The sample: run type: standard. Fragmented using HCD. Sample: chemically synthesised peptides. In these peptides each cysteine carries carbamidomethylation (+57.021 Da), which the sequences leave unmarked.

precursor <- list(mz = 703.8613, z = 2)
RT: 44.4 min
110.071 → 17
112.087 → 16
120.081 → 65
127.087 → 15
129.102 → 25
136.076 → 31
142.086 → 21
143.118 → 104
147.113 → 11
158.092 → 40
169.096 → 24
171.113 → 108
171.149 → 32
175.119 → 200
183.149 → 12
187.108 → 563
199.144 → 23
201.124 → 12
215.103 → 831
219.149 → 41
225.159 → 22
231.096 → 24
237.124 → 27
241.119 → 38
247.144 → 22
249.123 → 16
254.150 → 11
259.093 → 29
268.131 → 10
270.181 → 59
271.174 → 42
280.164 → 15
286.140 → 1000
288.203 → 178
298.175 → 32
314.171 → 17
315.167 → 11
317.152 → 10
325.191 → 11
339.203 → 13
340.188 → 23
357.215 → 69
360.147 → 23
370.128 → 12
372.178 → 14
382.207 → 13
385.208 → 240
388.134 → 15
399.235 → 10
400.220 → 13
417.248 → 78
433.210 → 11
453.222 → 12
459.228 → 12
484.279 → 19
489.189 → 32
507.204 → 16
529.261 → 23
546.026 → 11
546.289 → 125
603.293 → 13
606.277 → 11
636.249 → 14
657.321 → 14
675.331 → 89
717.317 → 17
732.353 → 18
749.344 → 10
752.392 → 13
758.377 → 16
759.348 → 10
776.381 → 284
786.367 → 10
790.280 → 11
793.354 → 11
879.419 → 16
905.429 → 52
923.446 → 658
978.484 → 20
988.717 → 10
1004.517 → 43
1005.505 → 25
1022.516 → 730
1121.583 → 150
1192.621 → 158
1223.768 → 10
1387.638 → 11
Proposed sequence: DVAVVFTEEELR, 99%
PTMs: none
Formula: C62H99N15O22
Theoretical neutral mass: 1405.7089 Da
Matched intensity: 89%
Bond coverage: 10 of 11
Measured neutral mass: 1405.708 Da
Order taken from the database: D1-V2
Fragment assignments: y(1) = 175.12 | y(2) = 288.20 | y(3) = 417.25 | y(4) = 546.29 | y(5) = 675.33 | y(6) = 776.38 | y(7) = 923.45 | y(8) = 1022.52 | y(9) = 1121.58 | y(10) = 1192.62 | b(2) = 215.10 | b(3) = 286.14 | b(4) = 385.21 | b(5) = 484.28 | y(1)-17 = 158.09 | y(2)-17 = 271.17 | y(3)-18 = 399.24 | y(3)-17 = 400.22 | y(4)-17 = 529.26 | y(5)-18 = 657.32 | y(6)-17 = 759.35 | y(7)-18 = 905.43 | y(7)-18^2 = 453.22 | b(3)-18 = 268.13 | a(2) = 187.11 | a(4) = 357.22 | internal VA-28 = 143.12 | internal VA = 171.11 | internal VV-28 = 171.15 | internal VV = 199.14 | internal VF-28 = 219.15 | internal TE = 231.10 | internal VF = 247.14 | internal FT = 249.12 | internal EE = 259.09 | internal VAV = 270.18 | internal EEE-18 = 370.13 | internal EEL = 372.18 | internal EEE = 388.13 | imm(R-17) = 112.09 | imm(F) = 120.08